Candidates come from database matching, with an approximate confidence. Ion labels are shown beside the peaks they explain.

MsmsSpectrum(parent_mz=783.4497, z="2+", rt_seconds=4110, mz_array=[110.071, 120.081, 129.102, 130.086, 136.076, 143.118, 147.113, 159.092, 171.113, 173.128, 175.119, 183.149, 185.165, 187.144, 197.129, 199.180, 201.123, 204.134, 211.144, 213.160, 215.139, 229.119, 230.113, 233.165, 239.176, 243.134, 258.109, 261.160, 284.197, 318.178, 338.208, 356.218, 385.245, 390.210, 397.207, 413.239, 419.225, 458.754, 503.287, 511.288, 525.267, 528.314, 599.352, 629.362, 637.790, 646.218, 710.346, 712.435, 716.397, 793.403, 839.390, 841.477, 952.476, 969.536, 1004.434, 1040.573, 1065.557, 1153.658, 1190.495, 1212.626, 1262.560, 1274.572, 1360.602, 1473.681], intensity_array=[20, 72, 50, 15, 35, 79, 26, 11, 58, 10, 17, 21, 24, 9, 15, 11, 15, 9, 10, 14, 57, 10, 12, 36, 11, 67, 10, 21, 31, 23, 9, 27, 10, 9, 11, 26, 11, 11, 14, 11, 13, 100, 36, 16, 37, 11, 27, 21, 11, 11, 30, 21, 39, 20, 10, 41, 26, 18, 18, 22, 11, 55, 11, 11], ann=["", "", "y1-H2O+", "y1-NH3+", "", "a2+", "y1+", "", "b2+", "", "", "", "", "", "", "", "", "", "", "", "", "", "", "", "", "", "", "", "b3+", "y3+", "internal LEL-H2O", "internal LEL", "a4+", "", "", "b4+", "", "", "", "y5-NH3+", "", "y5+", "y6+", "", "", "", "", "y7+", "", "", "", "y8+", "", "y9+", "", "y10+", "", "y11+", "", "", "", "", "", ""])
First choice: AVLELAQELAPIGNK (very high)
Modifications: none | Molecular formula: C70H120N18O22 | Measured neutral mass: 1564.885 Da | Peptide ends: one end was not made by the enzyme

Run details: The peptides result from digestion with trypsin. The measurements used Orbitrap Exploris 480 as the mass spectrometer and HCD for fragmentation.